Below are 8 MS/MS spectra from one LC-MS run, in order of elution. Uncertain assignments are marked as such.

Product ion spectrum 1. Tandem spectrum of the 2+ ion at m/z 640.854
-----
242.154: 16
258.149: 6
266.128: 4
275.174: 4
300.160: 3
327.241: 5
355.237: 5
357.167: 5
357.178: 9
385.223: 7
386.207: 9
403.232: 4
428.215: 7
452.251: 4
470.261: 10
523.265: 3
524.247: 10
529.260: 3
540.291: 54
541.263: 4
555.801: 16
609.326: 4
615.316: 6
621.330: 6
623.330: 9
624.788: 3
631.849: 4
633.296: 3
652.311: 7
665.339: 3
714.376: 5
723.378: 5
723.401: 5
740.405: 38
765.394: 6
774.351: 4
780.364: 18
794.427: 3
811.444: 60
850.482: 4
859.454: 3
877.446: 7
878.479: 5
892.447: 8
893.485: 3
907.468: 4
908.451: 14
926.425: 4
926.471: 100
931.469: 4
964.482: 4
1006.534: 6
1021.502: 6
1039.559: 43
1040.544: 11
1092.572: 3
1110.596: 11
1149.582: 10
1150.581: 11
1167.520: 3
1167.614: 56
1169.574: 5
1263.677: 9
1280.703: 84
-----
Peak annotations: 242.154 [b3]; 258.149 [y2-NH3]; 266.128 [internal HQ]; 275.174 [y2]; 327.241 [a4]; 355.237 [b4]; 357.178 [internal GALD]; 385.223 [y3-H2O]; 386.207 [y3-NH3]; 403.232 [y3]; 452.251 [b5-H2O]; 470.261 [b5]; 523.265 [y4-NH3]; 540.291 [y4]; 555.801 [y10^2]; 631.849 [parent-H2O^2]; 723.378 [y6-NH3]; 723.401 [b8-H2O]; 740.405 [y6]; 794.427 [y7-NH3]; 811.444 [y7]; 850.482 [a9]; 878.479 [b9]; 908.451 [y8-H2O]; 926.471 [y8]; 1006.534 [b10]; 1039.559 [y9]; 1092.572 [y10-H2O]; 1110.596 [y10]; 1150.581 [y11-NH3]; 1167.614 [y11]; 1280.703 [parent]
Ranked matches: {"LGALDATVHQQK": "99%"}
Observed mass: 1279.693 Da
Residues the ladder does not order: T7-V8, Q11-K12

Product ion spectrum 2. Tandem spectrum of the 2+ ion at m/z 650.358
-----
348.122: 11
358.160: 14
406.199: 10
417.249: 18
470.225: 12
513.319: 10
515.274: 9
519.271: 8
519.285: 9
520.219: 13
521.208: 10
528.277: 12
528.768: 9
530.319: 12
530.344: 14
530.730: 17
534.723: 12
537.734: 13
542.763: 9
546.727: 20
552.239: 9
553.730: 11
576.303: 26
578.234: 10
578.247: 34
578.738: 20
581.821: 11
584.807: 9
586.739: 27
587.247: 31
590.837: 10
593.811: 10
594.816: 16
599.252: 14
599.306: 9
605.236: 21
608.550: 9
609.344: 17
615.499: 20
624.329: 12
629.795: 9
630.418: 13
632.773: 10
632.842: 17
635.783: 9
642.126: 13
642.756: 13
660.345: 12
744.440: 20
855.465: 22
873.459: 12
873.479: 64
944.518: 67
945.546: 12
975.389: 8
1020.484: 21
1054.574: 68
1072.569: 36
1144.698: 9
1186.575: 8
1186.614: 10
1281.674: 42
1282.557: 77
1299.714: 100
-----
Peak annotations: 417.249 [y3]; 513.319 [y4-NH3]; 528.277 [y9-NH3^2]; 530.344 [y4]; 584.807 [y10-H2O^2]; 593.811 [y10^2]; 744.440 [y6]; 855.465 [y7-H2O]; 873.479 [y7]; 944.518 [y8]; 1054.574 [y9-H2O]; 1072.569 [y9]; 1186.614 [y10]
Ranked matches: {"LNQAEDVLNKR": "99%"}
Observed mass: 1298.701 Da
Residues the ladder does not order: D6-V7, N9-R11

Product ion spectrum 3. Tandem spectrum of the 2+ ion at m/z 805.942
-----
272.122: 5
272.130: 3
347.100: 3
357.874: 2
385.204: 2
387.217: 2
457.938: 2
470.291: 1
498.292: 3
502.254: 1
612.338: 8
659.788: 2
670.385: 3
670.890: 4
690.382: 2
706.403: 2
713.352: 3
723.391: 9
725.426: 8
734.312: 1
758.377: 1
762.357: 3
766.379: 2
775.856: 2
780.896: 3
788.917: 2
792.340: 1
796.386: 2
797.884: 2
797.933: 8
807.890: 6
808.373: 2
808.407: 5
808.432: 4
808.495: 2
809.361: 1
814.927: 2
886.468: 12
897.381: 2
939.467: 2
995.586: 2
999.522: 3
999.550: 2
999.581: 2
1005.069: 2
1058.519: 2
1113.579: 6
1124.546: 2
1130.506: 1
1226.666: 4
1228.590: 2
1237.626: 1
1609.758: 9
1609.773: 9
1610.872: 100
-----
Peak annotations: 272.122 [b3]; 385.204 [b4]; 498.292 [b5]; 612.338 [b6]; 670.385 [y11^2]; 670.890 [y11^2 M+1]; 723.391 [y6]; 725.426 [b7]; 886.468 [y7]; 999.550 [y8]; 1113.579 [y9]; 1226.666 [y10]; 1610.872 [parent]
Ranked matches: {"AEAILNIYPEGHKR": "90%"}
Observed mass: 1609.869 Da
Residues the ladder does not order: A1-A3, P9-R14

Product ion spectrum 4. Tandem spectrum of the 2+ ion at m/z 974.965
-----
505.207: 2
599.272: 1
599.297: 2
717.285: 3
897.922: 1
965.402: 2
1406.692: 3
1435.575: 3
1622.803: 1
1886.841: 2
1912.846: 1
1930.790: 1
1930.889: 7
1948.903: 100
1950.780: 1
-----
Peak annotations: 505.207 [y4]; 599.297 [b5]; 717.285 [y6]; 1948.903 [parent]
Ranked matches: {"SLFHNPHTNALPDGYEH": "60%", "another sequence or form": "40%"}
Observed mass: 1947.915 Da

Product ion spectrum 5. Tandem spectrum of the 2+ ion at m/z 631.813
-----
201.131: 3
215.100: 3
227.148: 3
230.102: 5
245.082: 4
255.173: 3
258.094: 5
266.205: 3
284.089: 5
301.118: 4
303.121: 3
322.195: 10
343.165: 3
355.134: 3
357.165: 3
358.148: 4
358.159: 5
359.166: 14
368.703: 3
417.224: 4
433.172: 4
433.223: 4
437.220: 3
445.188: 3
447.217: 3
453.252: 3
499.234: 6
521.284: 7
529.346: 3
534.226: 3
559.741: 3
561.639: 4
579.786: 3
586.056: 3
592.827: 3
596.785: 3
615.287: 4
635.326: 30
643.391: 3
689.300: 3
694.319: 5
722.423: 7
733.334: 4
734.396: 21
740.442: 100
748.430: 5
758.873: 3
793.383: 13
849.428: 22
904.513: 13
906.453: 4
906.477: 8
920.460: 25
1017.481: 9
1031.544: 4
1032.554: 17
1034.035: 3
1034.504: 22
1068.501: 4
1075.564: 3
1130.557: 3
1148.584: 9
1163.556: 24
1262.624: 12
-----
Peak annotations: 343.165 [b3]; 433.223 [y3-NH3]; 521.284 [y4]; 635.326 [y5]; 734.396 [y6]; 849.428 [y7]; 920.460 [y8]; 1017.481 [y9-NH3]; 1034.504 [y9]; 1130.557 [y10-NH3]
Ranked matches: {"DLNADVNAFQR": "99%"}
Observed mass: 1261.611 Da
Residues the ladder does not order: D1-L2, A8-R11
Probably co-isolated: IDEYPNQLLR/2 at m/z 630.83, with 358.159 [b3]; 529.346 [y4]; 643.391 [y5]; 740.442 [y6]; 1032.554 [y8]

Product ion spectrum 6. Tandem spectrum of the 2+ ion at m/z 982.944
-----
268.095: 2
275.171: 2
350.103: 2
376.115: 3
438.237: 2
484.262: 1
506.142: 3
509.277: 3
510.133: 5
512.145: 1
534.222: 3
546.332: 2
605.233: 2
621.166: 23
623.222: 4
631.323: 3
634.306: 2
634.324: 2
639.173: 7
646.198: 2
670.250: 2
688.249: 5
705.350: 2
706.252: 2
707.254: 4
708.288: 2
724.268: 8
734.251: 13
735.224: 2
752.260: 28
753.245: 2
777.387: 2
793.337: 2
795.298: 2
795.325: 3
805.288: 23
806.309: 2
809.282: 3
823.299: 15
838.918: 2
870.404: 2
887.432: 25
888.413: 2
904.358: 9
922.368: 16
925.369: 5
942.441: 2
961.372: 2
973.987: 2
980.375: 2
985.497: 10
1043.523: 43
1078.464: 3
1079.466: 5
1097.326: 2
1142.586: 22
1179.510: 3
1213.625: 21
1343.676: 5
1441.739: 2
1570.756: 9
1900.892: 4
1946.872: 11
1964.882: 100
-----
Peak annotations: 275.171 [y2]; 350.103 [internal SM(+15.99)D]; 438.237 [y3]; 506.142 [b4-H2O]; 509.277 [y4]; 510.133 [internal C(+57.02)SM(+15.99)D]; 621.166 [b5-H2O]; 639.173 [b5]; 724.268 [a6]; 734.251 [b6-H2O]; 752.260 [b6]; 805.288 [b7-H2O]; 823.299 [b7]; 870.404 [y7-NH3]; 887.432 [y7]; 904.358 [b8-H2O]; 922.368 [b8]; 961.372 [b9-H2O]; 1043.523 [y9]; 1078.464 [b10]; 1142.586 [y10]; 1179.510 [b11]; 1213.625 [y11]; 1441.739 [y13]; 1570.756 [y14-H2O]; 1964.882 [parent]
Ranked matches: {"EC(+57.02)SM(+15.99)DIAVGVTNYAYQK": "99%"}
Observed mass: 1963.873 Da
Residues the ladder does not order: E1-M4, G9-V10, N12-Y13, Q16-K17

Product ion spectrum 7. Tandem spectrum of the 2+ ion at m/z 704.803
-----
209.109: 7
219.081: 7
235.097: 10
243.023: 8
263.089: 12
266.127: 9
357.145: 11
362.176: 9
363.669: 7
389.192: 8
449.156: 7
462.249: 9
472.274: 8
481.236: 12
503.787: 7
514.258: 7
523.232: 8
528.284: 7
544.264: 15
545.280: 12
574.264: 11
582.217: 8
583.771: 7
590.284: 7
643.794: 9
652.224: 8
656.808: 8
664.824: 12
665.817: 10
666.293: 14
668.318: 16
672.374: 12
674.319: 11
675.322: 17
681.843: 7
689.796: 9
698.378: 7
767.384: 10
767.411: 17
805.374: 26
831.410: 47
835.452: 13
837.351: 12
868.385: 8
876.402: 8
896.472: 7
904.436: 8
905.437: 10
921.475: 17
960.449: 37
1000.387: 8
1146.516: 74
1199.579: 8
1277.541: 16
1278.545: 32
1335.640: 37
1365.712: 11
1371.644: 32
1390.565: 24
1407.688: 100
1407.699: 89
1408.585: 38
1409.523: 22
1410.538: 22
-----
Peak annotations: 235.097 [a2]; 263.089 [b2]; 449.156 [b4]; 528.284 [y4]; 675.322 [y5]; 767.411 [y7-CH4SO]; 831.410 [y7]; 960.449 [y8]; 1146.516 [y10]; 1277.541 [y11]
Ranked matches: {"MMGEEGVM(+15.99)AFYK": "99%"}
Observed mass: 1407.591 Da
Residues the ladder does not order: G3-E4, G6-V7, A9-K12

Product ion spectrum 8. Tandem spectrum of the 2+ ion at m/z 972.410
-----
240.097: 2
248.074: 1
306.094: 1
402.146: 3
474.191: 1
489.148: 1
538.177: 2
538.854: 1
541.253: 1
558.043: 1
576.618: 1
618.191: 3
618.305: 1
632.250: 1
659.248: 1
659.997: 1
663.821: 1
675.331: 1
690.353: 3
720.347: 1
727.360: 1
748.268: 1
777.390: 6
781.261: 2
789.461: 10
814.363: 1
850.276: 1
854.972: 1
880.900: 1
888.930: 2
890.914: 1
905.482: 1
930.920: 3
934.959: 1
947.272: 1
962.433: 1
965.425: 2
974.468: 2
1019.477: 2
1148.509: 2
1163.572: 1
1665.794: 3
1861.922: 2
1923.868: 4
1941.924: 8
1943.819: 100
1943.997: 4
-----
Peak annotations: 489.148 [b4]; 618.191 [b5]; 663.821 [y11^2]; 781.261 [b6]; 789.461 [y6]; 850.276 [b7-H2O]; 1163.572 [y10]; 1943.819 [parent]
Ranked matches: {"(+42.01)-SDDEEYSGDDPEFIKR": "90%"}
Observed mass: 1942.805 Da
Residues the ladder does not order: S1-E4, S7-D10, P11-R16

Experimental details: The proteins underwent trypsin digestion. Spectrometer: timsTOF Pro.